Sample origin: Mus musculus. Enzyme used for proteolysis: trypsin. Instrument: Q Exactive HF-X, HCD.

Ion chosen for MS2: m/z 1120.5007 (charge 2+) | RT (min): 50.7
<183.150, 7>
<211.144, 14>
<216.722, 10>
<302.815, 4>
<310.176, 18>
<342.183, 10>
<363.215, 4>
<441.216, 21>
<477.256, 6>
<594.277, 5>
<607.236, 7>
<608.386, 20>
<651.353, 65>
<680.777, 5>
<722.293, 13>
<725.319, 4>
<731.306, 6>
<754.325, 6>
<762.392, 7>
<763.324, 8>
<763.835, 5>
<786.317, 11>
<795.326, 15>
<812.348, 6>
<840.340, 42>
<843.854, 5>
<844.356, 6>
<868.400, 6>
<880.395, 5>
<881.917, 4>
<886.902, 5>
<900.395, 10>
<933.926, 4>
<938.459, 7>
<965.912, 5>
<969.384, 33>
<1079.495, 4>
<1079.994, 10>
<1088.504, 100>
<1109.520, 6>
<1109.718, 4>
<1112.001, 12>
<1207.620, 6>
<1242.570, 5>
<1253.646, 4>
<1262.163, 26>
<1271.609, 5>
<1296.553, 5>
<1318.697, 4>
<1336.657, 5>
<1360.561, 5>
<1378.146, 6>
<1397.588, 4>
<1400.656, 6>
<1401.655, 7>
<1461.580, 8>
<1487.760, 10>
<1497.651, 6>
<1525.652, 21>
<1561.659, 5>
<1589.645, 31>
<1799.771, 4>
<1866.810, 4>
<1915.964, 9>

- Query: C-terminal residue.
  Lysine [K].

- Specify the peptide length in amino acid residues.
  The peptide is 18 residues long.

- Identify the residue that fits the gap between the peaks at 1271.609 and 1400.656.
  A difference of 129.047 is observed; it matches glutamate (E), residue mass 129.043.

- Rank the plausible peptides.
  RGHNEMDEPM[+15.9949]FTQPLMYK (99%)

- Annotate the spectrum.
  PL-CO internal at 183.150, PL internal at 211.144, y2 at 310.176, PLM internal at 342.183, y3 at 441.216, b5 at 594.277, b10++ at 607.236, y5 at 651.353, b11++ at 680.777, b12-H2O++ at 722.293, b6 at 725.319, b12++ at 731.306, y6-NH3 at 762.392, b13-H2O++ at 786.317, b13++ at 795.326, a7 at 812.348, b7 at 840.340, b14++ at 843.854, b14++ 13C at 844.356, b15++ at 900.395, b16++ at 965.912, b8 at 969.384, prec-CH4SO++ at 1088.504, prec-NH3++ at 1112.001, y10-CH4SO at 1207.620, y10 at 1271.609, y11-CH4SO at 1336.657, b11 at 1360.561, b12-CH4SO at 1397.588, y11 at 1400.656, y11 13C at 1401.655, b12 at 1461.580, y12-H2O at 1497.651, b13-CH4SO at 1525.652, a13 at 1561.659, b13 at 1589.645, b15 at 1799.771

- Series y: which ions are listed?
  y2, y3, y5, y10 and y11.

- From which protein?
  2-oxoglutarate dehydrogenase-like, mitochondrial (Ogdhl, E9Q7L0), residues 517 to 534.